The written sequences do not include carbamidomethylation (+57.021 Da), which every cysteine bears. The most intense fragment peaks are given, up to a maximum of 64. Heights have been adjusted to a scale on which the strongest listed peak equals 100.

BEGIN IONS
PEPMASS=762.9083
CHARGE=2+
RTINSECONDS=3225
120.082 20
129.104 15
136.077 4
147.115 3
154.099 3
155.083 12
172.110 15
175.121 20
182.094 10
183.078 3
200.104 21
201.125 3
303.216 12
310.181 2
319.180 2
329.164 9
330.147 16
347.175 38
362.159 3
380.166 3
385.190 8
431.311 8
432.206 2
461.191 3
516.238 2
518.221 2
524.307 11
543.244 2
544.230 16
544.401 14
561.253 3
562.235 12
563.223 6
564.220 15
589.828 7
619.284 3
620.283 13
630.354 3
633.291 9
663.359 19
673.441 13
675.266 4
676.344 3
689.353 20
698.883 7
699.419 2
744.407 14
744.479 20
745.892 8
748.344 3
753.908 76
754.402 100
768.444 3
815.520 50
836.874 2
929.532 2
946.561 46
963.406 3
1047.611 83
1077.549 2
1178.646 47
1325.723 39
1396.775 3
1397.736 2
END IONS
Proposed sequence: QAFMTMAAEIKKR (confident)
Elemental formula: C66H113N19O18S2 | Monoisotopic mass: 1523.7952 Da | Bonds covered: 12 of 12 | From protein: Ras-related protein Rab-1B (RAB1B, Q9H0U4) | Position in protein: 160-172 | Observed mass: 1523.802 Da | Order not fixed by the main ion series: none
Fragment annotation: y1 +R at 175.121, y2 +K at 303.216, y3 +K at 431.311, y4 +I at 544.401, y5 +E at 673.441, y6 +A at 744.479, y7 +A at 815.520, y8 +M at 946.561, y9 +T at 1047.611, y9(2+) at 524.307, y10 +M at 1178.646, y10(2+) at 589.828, y11 +F at 1325.723, y11(2+) at 663.359, y12 +A at 1396.775, y12(2+) at 698.883, b2 +QA at 200.104, b3 +F at 347.175, y8-NH3 at 929.532, b2-H2O at 182.094, b2-NH3 at 183.078, b3-H2O at 329.164, b3-NH3 at 330.147, b4-NH3 at 461.191, b5-H2O at 561.253, b5-NH3 at 562.235, b9-H2O at 963.406, a2 at 172.110, a3 at 319.180, precursor-H2O(2+) at 753.908, precursor-NH3(2+) at 754.402, int. FMT-H2O at 362.159, int. FMT at 380.166, imm. F at 120.082

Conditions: Species: Homo sapiens. Which fragmentation method? HCD.